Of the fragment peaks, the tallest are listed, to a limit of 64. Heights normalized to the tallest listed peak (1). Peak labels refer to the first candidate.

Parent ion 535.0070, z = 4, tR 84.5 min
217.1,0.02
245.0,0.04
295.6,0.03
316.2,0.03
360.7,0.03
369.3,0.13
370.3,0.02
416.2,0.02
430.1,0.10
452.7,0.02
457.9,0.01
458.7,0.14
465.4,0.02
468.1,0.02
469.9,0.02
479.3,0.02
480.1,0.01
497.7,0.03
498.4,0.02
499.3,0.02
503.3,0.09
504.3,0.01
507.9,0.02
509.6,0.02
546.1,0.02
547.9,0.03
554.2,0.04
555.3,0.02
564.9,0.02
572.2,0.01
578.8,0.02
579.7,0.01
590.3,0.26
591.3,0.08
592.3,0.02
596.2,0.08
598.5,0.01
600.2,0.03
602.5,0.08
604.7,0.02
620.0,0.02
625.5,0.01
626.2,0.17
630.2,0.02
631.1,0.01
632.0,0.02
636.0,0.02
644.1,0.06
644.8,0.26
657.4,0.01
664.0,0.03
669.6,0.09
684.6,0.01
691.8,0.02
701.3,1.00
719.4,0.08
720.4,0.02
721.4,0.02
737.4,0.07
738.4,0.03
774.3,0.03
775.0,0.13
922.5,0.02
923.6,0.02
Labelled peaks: {"y4": 503.3, "y5 +S": 590.3, "y5 2+": 295.6, "y6 2+ +F": 369.3, "b2 +DE": 245.0, "b3 +A": 316.2, "b4 +Y": 479.3, "b5 +F": 626.2, "b11 2+": 644.8, "b11 3+": 430.1, "b12 2+ +L": 701.3, "b17 3+": 669.6, "y6-H2O": 719.4, "y4 isotope": 504.3, "y5 isotope": 591.3, "y6-H2O isotope": 720.4}
Call: DEAYFKIHGEPLFSSHM(+15.99)L - high, 99%
Chemical formula: C98H141N23O29S; Monoisotopic mass: 2135.9986 Da; Cleavages seen: 9 of 17; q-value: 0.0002; Source protein: Fructose-bisphosphate aldolase (fba1, P36580); Location: 125-142; Organism: Schizosaccharomyces pombe; Measured neutral mass: 2135.999 Da

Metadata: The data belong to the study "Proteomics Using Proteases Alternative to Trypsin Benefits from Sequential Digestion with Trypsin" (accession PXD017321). The sample analysed here came from Schizosaccharomyces pombe OY26. The sample: strain: oy26; material: whole cell lysate; extract: in-gel digest with AspN. Digestion enzyme: Asp-N. Instrument: LTQ Orbitrap Elite (fragmentation by CID). MS2 resolution: low (0.5 m/z tolerance).